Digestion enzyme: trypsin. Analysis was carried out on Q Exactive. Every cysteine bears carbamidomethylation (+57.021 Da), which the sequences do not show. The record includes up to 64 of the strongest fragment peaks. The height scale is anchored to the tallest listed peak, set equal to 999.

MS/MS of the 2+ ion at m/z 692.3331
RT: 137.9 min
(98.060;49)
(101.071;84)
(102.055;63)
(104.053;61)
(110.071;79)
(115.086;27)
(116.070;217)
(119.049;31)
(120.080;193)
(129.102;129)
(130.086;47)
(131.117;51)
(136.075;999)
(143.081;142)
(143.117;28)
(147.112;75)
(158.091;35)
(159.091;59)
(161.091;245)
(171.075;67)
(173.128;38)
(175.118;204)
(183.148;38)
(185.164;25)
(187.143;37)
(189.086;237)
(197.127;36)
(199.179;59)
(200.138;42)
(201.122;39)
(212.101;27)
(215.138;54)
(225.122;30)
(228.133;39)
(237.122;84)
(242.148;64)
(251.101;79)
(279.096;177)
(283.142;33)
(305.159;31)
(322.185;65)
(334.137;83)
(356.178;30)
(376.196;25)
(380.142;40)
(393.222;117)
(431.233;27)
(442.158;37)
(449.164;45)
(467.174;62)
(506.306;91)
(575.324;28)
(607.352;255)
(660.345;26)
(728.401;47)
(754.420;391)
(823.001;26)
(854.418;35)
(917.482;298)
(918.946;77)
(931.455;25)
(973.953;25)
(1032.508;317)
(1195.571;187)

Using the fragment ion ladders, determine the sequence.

Precursor: m/z 692.3331; charge: 2+; neutral mass: 1382.652 Da.

The y-ion series, read from the C-terminus, with a start of 19.018 (water plus a proton):
y1 175.118: +156.100 = R
y2 322.185: +147.067 = F
y3 393.222: +71.037 = A
y4 506.306: +113.084 = L/I
y5 607.352: +101.046 = T
y6 754.420: +147.068 = F
y7 917.482: +163.062 = Y
y8 1032.508: +115.026 = D
y9 1195.571: +163.063 = Y
MH+ exceeds the last y ion by 188.09, corresponding to a gap that could be S + T

Stepping through the b ions from the N-terminus, beginning from a proton (1.007):
b2 189.086: +188.079 = a gap that could be G + M, or S + T
b4 467.174: +278.088 = a gap that could be D + Y, or M + M(+15.99)

These steps get as far as {188.079}YDYFTLAFR, leaving the gaps open. I and L are not distinguished.

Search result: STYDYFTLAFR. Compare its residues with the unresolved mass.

188.079: ST, 188.080 by calculation
The whole peptide comes to 1382.651 Da, against 1382.652 measured.

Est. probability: 99%
Explained peaks: 136.075 (immonium Y) | 754.420 (y6) | 1032.508 (y8) | 917.482 (y7) | 607.352 (y5) | 161.091 (a2) | 189.086 (b2) | 175.118 (y1) | 120.080 (immonium F) | 1195.571 (y9) | 279.096 (internal-YD) | 393.222 (y3) | 506.306 (y4) | 334.137 (b3-H2O) | 251.101 (internal-YD-CO) | 171.075 (b2-H2O) | 322.185 (y2) | 467.174 (b4) | 215.138 (internal-TL) | 449.164 (b4-H2O) | 380.142 (internal-TYD) | 442.158 (internal-YDY) | 187.143 (internal-TL-CO) | 197.127 (internal-TL-H2O) | 158.091 (y1-NH3) | 305.159 (y2-NH3) | 376.196 (y3-NH3)